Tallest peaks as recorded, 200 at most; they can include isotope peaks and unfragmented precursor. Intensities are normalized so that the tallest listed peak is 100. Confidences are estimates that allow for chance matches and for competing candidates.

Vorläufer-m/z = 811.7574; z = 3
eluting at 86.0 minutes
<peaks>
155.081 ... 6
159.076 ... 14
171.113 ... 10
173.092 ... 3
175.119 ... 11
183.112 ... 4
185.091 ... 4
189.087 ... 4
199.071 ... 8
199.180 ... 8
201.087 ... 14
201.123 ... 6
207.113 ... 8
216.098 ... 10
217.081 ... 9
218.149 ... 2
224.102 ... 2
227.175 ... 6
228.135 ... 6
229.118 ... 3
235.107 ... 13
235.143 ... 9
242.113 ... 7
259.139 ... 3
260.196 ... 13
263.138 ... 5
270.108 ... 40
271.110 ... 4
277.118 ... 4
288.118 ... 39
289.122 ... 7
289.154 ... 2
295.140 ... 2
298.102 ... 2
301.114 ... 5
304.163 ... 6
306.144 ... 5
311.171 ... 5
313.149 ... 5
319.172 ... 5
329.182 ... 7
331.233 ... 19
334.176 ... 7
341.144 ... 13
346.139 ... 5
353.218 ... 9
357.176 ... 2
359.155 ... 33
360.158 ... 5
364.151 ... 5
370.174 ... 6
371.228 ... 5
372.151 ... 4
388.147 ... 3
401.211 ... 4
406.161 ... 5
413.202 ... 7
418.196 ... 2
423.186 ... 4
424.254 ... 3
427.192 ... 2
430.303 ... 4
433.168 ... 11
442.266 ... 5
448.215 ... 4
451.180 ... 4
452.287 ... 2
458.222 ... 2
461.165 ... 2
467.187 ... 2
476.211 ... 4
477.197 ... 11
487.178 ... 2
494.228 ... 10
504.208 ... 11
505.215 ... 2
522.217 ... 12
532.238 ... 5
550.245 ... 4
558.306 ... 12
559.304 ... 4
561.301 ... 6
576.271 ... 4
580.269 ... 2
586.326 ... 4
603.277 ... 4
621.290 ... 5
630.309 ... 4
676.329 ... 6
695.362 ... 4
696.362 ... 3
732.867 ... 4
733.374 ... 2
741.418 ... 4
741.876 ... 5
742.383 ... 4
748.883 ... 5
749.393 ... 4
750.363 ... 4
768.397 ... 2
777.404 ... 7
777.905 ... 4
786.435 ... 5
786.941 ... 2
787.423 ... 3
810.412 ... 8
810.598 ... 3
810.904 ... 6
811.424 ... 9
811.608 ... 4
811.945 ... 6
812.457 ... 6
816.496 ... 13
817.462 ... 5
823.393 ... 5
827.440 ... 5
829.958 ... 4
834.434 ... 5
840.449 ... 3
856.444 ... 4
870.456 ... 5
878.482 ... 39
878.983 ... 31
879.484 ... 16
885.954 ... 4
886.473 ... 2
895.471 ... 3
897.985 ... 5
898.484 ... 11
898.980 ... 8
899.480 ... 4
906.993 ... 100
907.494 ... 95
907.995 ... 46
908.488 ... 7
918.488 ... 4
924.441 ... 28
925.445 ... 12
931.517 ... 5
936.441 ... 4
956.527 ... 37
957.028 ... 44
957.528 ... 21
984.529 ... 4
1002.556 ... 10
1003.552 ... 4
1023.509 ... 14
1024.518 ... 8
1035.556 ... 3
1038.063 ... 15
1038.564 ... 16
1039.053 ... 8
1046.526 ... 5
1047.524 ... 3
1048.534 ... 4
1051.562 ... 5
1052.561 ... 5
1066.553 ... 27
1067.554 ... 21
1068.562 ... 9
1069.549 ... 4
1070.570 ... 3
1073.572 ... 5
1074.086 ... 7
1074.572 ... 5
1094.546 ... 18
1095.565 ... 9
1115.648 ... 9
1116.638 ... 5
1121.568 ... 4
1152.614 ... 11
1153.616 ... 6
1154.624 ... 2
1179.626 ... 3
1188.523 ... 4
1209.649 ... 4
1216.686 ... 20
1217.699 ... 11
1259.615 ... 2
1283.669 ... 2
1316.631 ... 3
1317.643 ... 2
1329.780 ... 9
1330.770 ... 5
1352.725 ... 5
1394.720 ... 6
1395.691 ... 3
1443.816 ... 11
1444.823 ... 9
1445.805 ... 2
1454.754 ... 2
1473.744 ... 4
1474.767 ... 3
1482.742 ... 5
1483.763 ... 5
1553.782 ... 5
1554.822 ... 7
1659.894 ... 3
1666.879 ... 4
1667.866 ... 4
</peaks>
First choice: ASEAYVGPSQNLTLADRETVALK, probability 99%
Mods: none; Chemical formula: C105H173N29O37; Bond coverage: 18 of 22; Precursor neutral mass: 2432.250 Da
Identified fragments: [(260.20, "y(2) +LK"), (331.23, "y(3) +A"), (430.30, "y(4) +V"), (816.50, "y(7) +RET"), (931.52, "y(8) +D"), (1002.56, "y(9) +A"), (1115.65, "y(10) +L"), (1216.69, "y(11) +T"), (1329.78, "y(12) +L"), (1443.82, "y(13) +N"), (786.44, "y(14)++ +Q"), (829.96, "y(15)++ +S"), (878.48, "y(16)++ +P"), (906.99, "y(17)++ +G"), (956.53, "y(18)++ +V"), (1038.06, "y(19)++ +Y"), (1073.57, "y(20)++ +A"), (159.08, "b(2) +AS"), (288.12, "b(3) +E"), (359.16, "b(4) +A"), (522.22, "b(5) +Y"), (621.29, "b(6) +V"), (897.99, "y(17)-H2O++"), (898.48, "y(17)-NH3++"), (270.11, "b(3)-H2O"), (341.14, "b(4)-H2O"), (504.21, "b(5)-H2O"), (603.28, "b(6)-H2O"), (494.23, "a(5)"), (155.08, "internal GP"), (171.11, "internal VA"), (173.09, "internal EA-CO"), (183.11, "internal TV-H2O"), (185.09, "internal PS"), (189.09, "internal SE-CO"), (199.07, "internal SE-H2O"), (201.09, "internal EA"), (201.12, "internal TV"), (207.11, "internal AY-CO"), (216.10, "internal SQ"), (217.08, "internal SE"), (224.10, "internal GPS-H2O"), (228.14, "internal NL"), (235.11, "internal AY"), (235.14, "internal YV-CO"), (242.11, "internal GPS"), (263.14, "internal YV"), (295.14, "internal PSQ-H2O"), (311.17, "internal NLT-H2O"), (313.15, "internal PSQ"), (329.18, "internal NLT"), (334.18, "internal AYV"), (346.14, "internal EAY-H2O"), (364.15, "internal EAY"), (370.17, "internal GPSQ"), (427.19, "internal PSQN"), (451.18, "internal SEAY"), (271.11, "b(3)-H2O 13C"), (289.12, "b(3) 13C"), (360.16, "b(4) 13C"), (505.22, "b(5)-H2O 13C"), (786.94, "y(14)++ 13C"), (878.98, "y(16)++ 13C"), (879.48, "y(16)++ 13C2"), (898.98, "y(17)-NH3++ 13C"), (899.48, "y(17)-NH3++ 13C2"), (907.49, "y(17)++ 13C"), (908.00, "y(17)++ 13C2"), (957.03, "y(18)++ 13C"), (957.53, "y(18)++ 13C2"), (1003.55, "y(9) 13C"), (1038.56, "y(19)++ 13C"), (1217.70, "y(11) 13C"), (1444.82, "y(13) 13C")]
Probable co-eluting peptide: LLSQLPETGAPIPER, charge 2, m/z 810.95; its peaks: y(1) 175.12, b(2) 227.18, y(2) 304.16, y(3) 401.21, b(4) 442.27, y(10) 1066.55, y(13) 1394.72

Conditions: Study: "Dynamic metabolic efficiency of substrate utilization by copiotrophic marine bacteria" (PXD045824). The study covers Alteromonas macleodii and Ruegeria pomeroyi DSS-3. Experimental condition: strain: DSS-3; material: cells; medium: acetate. Protein cleavage by trypsin. Which instrument? Orbitrap Fusion.